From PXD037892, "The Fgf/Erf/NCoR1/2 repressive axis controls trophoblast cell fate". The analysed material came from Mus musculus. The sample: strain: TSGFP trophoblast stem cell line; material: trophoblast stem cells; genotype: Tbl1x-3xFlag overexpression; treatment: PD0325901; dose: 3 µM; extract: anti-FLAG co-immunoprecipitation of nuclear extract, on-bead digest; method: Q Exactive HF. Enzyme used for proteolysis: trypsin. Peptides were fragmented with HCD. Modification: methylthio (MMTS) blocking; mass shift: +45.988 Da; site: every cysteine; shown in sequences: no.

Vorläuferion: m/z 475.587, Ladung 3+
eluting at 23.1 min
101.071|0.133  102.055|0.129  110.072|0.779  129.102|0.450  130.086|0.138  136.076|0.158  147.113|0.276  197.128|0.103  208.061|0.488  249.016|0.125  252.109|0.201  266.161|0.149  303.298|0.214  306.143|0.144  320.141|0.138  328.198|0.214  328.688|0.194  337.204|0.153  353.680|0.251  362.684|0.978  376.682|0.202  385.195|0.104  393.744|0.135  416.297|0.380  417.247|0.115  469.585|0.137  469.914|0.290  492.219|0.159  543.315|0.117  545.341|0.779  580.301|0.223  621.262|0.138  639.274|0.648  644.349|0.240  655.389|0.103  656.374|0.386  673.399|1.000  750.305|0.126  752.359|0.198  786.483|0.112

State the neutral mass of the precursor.
The value is 1423.739 Da, the product of (m/z − 1.00728) and 3.

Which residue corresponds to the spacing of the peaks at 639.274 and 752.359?
Measured gap 113.085 versus residue mass 113.084: a match to leucine or isoleucine (L/I).

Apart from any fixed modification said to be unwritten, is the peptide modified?
The answer is no.

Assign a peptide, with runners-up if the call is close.
1) HKDEEIQELRK (prob. 0.99)

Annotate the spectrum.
{"y1": 147.113, "y3": 416.297, "y4": 545.341, "y5": 673.399, "y5++": 337.204, "y6": 786.483, "y6++": 393.744, "y9++": 580.301, "y10++": 644.349, "b2": 266.161, "b5": 639.274, "b5++": 320.141, "b6": 752.359, "b6++": 376.682, "y1-H2O": 129.102, "y1-NH3": 130.086, "y5-H2O": 655.389, "y5-NH3": 656.374, "y5-H2O++": 328.198, "y5-NH3++": 328.688, "b4-H2O": 492.219, "b5-H2O": 621.262, "parent-H2O+++": 469.585, "parent-NH3+++": 469.914, "imm Q": 101.071, "imm E": 102.055, "imm H": 110.072}